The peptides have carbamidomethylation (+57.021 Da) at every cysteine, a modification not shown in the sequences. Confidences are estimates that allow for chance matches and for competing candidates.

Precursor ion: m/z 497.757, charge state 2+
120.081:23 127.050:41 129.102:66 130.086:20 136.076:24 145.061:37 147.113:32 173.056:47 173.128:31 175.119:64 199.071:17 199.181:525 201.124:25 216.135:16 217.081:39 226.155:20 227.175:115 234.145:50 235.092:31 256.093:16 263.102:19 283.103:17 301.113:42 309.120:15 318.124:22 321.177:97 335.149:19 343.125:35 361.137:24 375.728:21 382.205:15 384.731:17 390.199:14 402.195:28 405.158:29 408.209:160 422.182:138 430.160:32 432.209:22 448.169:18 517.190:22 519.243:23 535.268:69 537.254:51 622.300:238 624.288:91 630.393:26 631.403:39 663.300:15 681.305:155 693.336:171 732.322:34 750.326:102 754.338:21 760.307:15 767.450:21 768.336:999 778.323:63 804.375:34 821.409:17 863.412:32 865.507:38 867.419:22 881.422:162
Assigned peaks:
y1 147.11
y2 234.15
y3 321.18
y4 408.21
y5 537.25
y6 624.29
y7 681.31
y8 768.34
y9 881.42
b2 227.18
y1-H2O 129.10
y1-NH3 130.09
y2-H2O 216.14
y4-H2O 390.20
y5-H2O 519.24
y7-H2O 663.30
y8-H2O 750.33
y9-H2O 863.41
y9-H2O²⁺ 432.21
a2 199.18
internal SG-H2O 127.05
internal SG 145.06
internal LS-CO 173.13
internal SE-H2O 199.07
internal LS 201.12
internal SE 217.08
internal SGSE 361.14
Sequence: LLSGSESSSK, 99%
Formula: C40H71N11O18; Theoretical neutral mass: 993.4979 Da; Matched intensity: 66%; Bonds covered: 9 of 9; From protein: Protein FAM133B (FAM133B, Q5BKY9); Protein's organism: Homo sapiens; Precursor neutral mass: 993.499 Da

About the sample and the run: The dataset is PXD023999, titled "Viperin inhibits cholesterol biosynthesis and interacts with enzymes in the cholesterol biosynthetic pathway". This one is from Homo sapiens. The proteins were cleaved with trypsin. Setup: Orbitrap Fusion, HCD.